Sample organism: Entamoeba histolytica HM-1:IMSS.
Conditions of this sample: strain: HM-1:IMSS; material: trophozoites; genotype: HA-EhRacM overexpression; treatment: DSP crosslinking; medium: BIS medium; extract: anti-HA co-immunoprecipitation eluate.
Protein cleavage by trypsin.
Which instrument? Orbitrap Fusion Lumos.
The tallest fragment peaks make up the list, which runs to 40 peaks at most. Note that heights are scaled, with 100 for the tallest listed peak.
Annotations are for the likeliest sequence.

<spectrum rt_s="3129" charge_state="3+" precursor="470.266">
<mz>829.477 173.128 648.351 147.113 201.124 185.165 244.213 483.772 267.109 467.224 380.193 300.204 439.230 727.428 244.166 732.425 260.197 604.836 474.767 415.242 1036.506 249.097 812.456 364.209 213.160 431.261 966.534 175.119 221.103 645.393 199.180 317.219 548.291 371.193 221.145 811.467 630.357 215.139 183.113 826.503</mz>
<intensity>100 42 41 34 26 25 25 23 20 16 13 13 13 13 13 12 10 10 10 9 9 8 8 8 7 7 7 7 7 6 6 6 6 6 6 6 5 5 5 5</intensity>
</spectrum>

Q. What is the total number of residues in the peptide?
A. The peptide has 13 residues.

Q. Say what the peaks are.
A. 147.11 [y1], 260.20 [y2], 317.22 [y3], 431.26 [y4], 645.39 [y6], 732.43 [y7], 829.48 [y8], 415.24 [y8++], 966.53 [y9], 483.77 [y9++], 548.29 [y10++], 604.84 [y11++], 648.35 [y12++], 201.12 [b2], 811.47 [y8-H2O], 812.46 [y8-NH3], 474.77 [y9-H2O++], 183.11 [b2-H2O], 173.13 [a2], 215.14 [internal-TL], 249.10 [internal-EH-H2O], 267.11 [internal-EH], 380.19 [internal-LEH], 467.22 [internal-SLEH]

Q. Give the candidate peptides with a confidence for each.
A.
* LSLEHPSTLNGLK 0.99

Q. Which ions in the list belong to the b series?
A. b2.

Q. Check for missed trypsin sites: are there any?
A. No, none.

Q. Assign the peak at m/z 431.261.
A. That peak, m/z 431.261, is y4: the last 4 residues (NGLK), charge 1+.

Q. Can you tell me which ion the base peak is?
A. The ion y8 gives the peak at m/z 829.477; it corresponds to the last 8 residues (PSTLNGLK), charge 1+.